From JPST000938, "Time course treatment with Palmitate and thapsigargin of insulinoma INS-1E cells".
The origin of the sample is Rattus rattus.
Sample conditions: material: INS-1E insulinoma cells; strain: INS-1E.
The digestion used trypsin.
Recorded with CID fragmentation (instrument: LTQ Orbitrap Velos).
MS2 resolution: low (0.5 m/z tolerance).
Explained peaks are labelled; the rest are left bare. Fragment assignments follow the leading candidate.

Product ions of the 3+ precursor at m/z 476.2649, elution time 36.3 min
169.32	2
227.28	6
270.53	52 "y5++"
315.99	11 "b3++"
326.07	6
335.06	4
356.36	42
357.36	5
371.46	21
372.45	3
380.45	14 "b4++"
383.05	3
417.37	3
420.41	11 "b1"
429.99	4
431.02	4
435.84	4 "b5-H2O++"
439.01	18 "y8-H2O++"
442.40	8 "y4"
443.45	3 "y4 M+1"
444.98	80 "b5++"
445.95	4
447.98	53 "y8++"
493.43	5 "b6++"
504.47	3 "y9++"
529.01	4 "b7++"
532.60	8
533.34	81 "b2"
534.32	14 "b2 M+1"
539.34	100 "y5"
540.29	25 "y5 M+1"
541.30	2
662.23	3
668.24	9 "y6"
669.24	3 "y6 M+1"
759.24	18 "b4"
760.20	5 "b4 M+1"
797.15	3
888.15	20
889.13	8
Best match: [+304.2054]-DLPEEPAPVR 99%
Error: -2.9 ppm
Share of listed intensity explained: 77%
Bonds covered: 7 of 9
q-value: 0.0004
Source protein: Leucine-rich PPR motif-containing protein, mitochondrial (Lrpprc, Q5SGE0)
Location: 67-76
Stretches of unproven order: P8-R10